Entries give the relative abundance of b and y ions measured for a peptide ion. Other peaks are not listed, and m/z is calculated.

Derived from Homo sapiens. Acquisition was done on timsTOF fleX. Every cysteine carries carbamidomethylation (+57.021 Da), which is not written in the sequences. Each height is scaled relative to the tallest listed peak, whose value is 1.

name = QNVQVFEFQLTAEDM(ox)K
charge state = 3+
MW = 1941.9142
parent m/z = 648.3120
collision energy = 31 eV
m/z (Th)|Int.|ion
609.2549|1.00|y5
614.2817|0.39|y10(2+)
801.3795|0.29|y13(2+)
823.3866|0.08|y7
845.4152|0.30|b7
951.4452|0.62|y8
992.4836|0.32|b8
1098.5135|0.25|y9
1120.5422|0.42|b9
1227.5562|0.40|y10

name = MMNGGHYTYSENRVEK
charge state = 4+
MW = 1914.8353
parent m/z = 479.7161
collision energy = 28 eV
m/z (Th)|Int.|ion
628.2330|0.21|b6
636.2446|0.08|b11(2+)
713.3415|0.20|y11(2+)
771.3167|0.43|b13(2+)
774.4105|1.00|y6
827.3844|0.41|y14(2+)
861.4424|0.18|y7
1024.5059|0.32|y8
1125.5535|0.09|y9

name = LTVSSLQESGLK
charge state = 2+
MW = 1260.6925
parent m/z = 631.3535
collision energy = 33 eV
m/z (Th)|Int.|ion
861.4677|0.10|y8
945.4888|0.08|b9
948.4996|0.51|y9
1047.5681|1.00|y10
1148.6157|0.32|y11

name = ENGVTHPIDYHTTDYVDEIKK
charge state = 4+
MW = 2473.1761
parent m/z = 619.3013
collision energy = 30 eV
m/z (Th)|Int.|ion
482.2302|0.61|b9(2+)
632.2913|0.73|b11(2+)
870.4280|0.33|y14(2+)
894.4931|0.15|y7
918.9543|1.00|y15(2+)
963.4531|0.46|b9
979.4318|0.88|b17(2+)
1009.5201|0.42|y8

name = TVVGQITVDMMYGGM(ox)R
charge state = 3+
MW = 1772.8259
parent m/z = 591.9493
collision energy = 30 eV
m/z (Th)|Int.|ion
538.2221|1.00|y9(2+)
709.3173|0.26|y12(2+)
861.3416|0.15|y7
913.4989|0.65|b9
976.3685|0.73|y8
1044.5394|0.51|b10
1075.4369|0.38|y9
1176.4846|0.74|y10

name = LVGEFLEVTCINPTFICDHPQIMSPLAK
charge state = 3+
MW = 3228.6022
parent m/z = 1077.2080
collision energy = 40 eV
m/z (Th)|Int.|ion
788.4189|0.52|b7
887.4873|0.15|b8
887.5019|0.52|y8
927.9657|0.90|y16(2+)
984.9871|0.51|y17(2+)
988.5350|0.63|b9
1041.5292|0.80|y18(2+)
1121.5446|1.00|y19(2+)
1123.5347|0.70|b19(2+)
1148.5657|0.32|b10

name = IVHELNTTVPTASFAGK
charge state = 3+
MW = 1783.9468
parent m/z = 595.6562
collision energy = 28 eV
m/z (Th)|Int.|ion
778.4094|0.82|y8
877.4778|1.00|y9
908.4836|0.58|b8
978.5255|0.49|y10
1007.5520|0.51|b9

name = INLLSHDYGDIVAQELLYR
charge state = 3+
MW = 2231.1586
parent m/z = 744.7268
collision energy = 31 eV
m/z (Th)|Int.|ion
891.4570|0.26|b16(2+)
892.4887|0.46|y7
946.4811|0.66|y16(2+)
947.9991|1.00|b17(2+)
991.5571|0.85|y8
1003.0231|0.65|y17(2+)
1060.0446|0.13|y18(2+)
1128.5320|0.65|b10
1241.6161|0.62|b11

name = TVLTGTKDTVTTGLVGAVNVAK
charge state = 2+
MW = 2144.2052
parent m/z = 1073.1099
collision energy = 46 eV
m/z (Th)|Int.|ion
917.4938|1.00|b9
927.5622|0.21|y10
1016.5623|0.47|b10
1028.6099|0.55|y11
1218.6576|0.55|b12

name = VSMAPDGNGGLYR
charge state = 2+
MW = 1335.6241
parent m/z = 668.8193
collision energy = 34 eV
m/z (Th)|Int.|ion
601.2650|1.00|b6
851.4006|0.13|y8
948.4534|0.69|y9
1019.4905|0.32|y10
1150.5310|0.41|y11

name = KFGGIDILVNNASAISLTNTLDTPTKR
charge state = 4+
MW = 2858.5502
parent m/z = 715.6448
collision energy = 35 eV
m/z (Th)|Int.|ion
844.4927|0.18|b8
844.9625|0.82|y16(2+)
931.5208|0.76|y8
943.5612|0.51|b9
959.0054|0.78|y18(2+)
1008.5397|0.30|y19(2+)
1015.5495|0.54|b20(2+)
1045.5636|0.69|y9
1057.6040|1.00|b10
1146.6113|0.15|y10

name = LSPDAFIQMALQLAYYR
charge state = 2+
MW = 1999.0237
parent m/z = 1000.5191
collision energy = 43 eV
m/z (Th)|Int.|ion
572.2827|0.76|y4
685.3668|0.14|y5
872.4512|0.77|b8
926.5095|0.31|y7
997.5466|0.34|y8
1003.4918|1.00|b9
1074.5288|0.37|b10
1128.5870|0.92|y9
1187.6129|0.58|b11

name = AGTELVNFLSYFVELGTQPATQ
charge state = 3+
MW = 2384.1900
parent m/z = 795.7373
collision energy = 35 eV
m/z (Th)|Int.|ion
815.4258|0.42|y8
832.4199|0.79|b8
944.4684|0.19|y9
945.5040|1.00|b9
1032.5360|0.62|b10
1043.5367|0.25|y10
1195.5994|0.40|b11

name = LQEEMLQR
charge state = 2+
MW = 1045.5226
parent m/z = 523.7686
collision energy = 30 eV
m/z (Th)|Int.|ion
631.2756|0.33|b5
744.3597|0.24|b6
805.3873|1.00|y6
872.4182|0.20|b7
933.4459|0.60|y7